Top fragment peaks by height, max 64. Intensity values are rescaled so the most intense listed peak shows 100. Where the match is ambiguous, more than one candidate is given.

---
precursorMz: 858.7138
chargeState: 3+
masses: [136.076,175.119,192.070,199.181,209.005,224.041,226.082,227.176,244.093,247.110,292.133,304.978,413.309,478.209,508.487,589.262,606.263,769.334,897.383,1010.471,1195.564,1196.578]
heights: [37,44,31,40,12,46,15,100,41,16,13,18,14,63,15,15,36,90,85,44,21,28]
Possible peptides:
1) ILVM(ox)NEDGTM(ox)NENALQYQGMDR	0.90
Mods: oxidation on M4 and oxidation on M10 | Formula: C104H168N30O40S3 | Monoisotopic mass: 2573.1196 Da | Bond coverage: 8 of 21 | Protein match: Valine--tRNA ligase (valS, Q05873) | Location: 298-319 | Protein's organism: Bacillus subtilis | Observed mass: 2573.120 Da | Order not shown by the fragments: V3-E12, N13-A14, G19-D21
Marked peaks: 175.12 -> y1, 478.21 -> y4, 606.26 -> y5, 769.33 -> y6, 897.38 -> y7, 1010.47 -> y8, 1195.56 -> y10, 227.18 -> b2, 199.18 -> a2, 226.08 -> internal NE-H2O, 244.09 -> internal NE, 247.11 -> internal VM(ox), 136.08 -> imm(Y)

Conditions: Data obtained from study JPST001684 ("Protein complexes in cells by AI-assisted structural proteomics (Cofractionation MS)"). The sample was taken from Bacillus subtilis subsp. subtilis str. 168. Conditions of this sample: strain: 168. Protease for the digest: trypsin. Data were collected on Q Exactive.